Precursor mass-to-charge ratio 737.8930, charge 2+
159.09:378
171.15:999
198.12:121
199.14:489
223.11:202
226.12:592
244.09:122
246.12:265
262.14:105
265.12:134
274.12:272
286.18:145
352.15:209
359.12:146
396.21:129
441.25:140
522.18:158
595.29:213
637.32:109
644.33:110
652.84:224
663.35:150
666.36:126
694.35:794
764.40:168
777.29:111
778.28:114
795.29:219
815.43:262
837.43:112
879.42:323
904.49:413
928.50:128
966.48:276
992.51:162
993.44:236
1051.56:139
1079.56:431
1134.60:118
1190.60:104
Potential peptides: {"GIPQIEVTFDIDK": "near certain, 99%"}
Bonds covered: 6 of 12 | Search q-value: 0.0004 | Protein's organism: Streptococcus pneumoniae | Precursor neutral mass: 1473.771 Da
Peak annotations:
159.09:378 <?>
171.15:999 <?>
198.12:121 <?>
199.14:489 <?>
223.11:202 <?>
226.12:592 <?>
244.09:122 <?>
246.12:265 <?>
262.14:105 <y2>
265.12:134 <?>
274.12:272 <?>
286.18:145 <?>
352.15:209 <?>
359.12:146 <?>
396.21:129 <?>
441.25:140 <?>
522.18:158 <?>
595.29:213 <?>
637.32:109 <y5>
644.33:110 <y11-NH3++>
652.84:224 <y11++>
663.35:150 <?>
666.36:126 <?>
694.35:794 <?>
764.40:168 <?>
777.29:111 <?>
778.28:114 <?>
795.29:219 <?>
815.43:262 <?>
837.43:112 <y7>
879.42:323 <?>
904.49:413 <?>
928.50:128 <?>
966.48:276 <y8>
992.51:162 <?>
993.44:236 <?>
1051.56:139 <?>
1079.56:431 <y9>
1134.60:118 <?>
1190.60:104 <y10-NH3>

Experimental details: The sample material stems from Streptococcus pneumoniae D39. Sample details: strain: D39; material: cell lysate; medium: C+Y medium; time: exponential phase (OD600 0.2); extract: GFP-Trap pull-down. The sample was digested using trypsin. The data come from Orbitrap Exploris 480.